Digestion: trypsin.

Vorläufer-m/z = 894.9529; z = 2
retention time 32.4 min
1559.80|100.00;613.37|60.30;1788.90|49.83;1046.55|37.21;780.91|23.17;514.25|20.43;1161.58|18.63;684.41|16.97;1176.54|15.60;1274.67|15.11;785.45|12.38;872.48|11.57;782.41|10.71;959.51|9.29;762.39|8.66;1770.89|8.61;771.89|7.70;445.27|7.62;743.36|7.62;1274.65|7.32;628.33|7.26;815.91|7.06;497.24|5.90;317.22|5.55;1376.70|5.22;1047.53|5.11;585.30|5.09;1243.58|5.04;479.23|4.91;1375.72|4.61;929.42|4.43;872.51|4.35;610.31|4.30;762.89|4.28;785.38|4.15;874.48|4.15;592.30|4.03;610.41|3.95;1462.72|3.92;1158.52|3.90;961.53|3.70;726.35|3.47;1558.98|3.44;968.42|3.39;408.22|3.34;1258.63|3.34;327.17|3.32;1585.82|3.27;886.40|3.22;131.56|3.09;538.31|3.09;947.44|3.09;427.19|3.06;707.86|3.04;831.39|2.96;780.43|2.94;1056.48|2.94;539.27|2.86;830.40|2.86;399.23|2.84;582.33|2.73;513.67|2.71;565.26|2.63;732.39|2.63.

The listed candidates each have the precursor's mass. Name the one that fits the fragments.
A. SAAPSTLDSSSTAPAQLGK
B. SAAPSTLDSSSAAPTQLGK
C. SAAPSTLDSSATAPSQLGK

Chosen: A (SAAPSTLDSSSTAPAQLGK). The number of matched b and y ions is 19 for A, 17 for B and 15 for C.

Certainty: 0.99
Ions assigned: y16 (1559.80), y6 (613.37), prec (1788.90), y11 (1046.55), internal-PSTLD (514.25), y12 (1161.58), y7 (684.41), b13 (1176.54), y8 (785.45), y9 (872.48), y10 (959.51), y16-NH3++ (771.89), y4 (445.27), b8 (743.36), y13 (1274.65), b7 (628.33), y17++ (815.91), b6-H2O (497.24), y3 (317.22), y14 (1375.72), b7-H2O (610.31), y15 (1462.72), b13-H2O (1158.52), b4 (327.17), b9 (830.40)